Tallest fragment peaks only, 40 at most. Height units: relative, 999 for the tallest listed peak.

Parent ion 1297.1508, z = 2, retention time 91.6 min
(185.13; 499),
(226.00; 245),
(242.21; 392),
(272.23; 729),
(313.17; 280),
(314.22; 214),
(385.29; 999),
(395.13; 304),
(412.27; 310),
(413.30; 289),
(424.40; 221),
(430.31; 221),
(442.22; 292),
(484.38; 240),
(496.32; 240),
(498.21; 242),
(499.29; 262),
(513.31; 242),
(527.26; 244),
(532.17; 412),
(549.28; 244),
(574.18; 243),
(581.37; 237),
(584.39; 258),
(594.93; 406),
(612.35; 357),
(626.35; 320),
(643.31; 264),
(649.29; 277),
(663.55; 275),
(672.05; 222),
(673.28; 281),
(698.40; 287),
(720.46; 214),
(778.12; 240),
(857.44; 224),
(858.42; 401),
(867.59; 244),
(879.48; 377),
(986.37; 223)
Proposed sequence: IAEALQVPVSELFSTETDSDTVNK
Posterior probability: 90%
Runners-up: none found
Modified residues: none
Mass error: +2.5 ppm
Explained intensity: 22%
Residues whose order the peaks leave open: I1-A2, E3-A4, V7-E16, T17-K24
Matched peaks: {"y8": 879.48, "b2": 185.13, "b4": 385.29, "b5": 498.21, "b6": 626.35, "y6 or y12-H2O 2+": 663.55}

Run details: organism=Salmonella phage SPN3US. Experimental condition: material: cells; medium: M9CA medium with glucose. Digestion: trypsin. Mass spectrometer used: Orbitrap Fusion Lumos. The fragment scans are low resolution (about ±0.5 m/z).